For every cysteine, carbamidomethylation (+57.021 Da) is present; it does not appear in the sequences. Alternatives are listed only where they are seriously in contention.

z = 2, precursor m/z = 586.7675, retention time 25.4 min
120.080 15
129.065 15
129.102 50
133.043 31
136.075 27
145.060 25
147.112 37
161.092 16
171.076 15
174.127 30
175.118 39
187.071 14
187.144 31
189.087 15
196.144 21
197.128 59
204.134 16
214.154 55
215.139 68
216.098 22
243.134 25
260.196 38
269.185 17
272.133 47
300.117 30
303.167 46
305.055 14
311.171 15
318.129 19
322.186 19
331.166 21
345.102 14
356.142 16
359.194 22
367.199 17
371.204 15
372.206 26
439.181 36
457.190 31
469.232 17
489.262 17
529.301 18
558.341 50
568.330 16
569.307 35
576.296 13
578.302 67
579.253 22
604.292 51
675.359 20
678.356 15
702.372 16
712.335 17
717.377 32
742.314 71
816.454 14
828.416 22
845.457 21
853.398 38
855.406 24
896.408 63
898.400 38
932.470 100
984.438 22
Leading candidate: TSEIYTDMGR
Probability: 99%
Also possible: none
Modifications: none; Formula: C48H77N13O19S; Calculated monoisotopic mass: 1171.5179 Da; Share of listed intensity explained: 16%; Neutral mass: 1171.520 Da
Annotated peaks: imm(Y) (136.075) | a2 (161.092) | b2-18 (171.076) | y1 (175.118) | b2 (189.087) | b3-18 (300.117) | b3 (318.129) | y5 (579.253) | y6 (742.314) | y7 (855.406) | y8 (984.438)

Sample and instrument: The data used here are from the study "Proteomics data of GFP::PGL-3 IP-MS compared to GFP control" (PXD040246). Organism of origin: Caenorhabditis elegans. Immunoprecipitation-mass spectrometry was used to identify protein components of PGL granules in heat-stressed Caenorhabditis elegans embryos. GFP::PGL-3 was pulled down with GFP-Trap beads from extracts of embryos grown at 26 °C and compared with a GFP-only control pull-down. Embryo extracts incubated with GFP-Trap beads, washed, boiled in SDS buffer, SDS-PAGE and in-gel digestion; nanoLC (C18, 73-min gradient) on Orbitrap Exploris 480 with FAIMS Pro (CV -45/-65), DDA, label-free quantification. Recorded for this sample: material: embryos; treatment: heat stress (26 °C); extract: GFP-Trap immunoprecipitation. Proteolytic enzyme: trypsin. MS/MS on Orbitrap Exploris 480, fragmentation by HCD.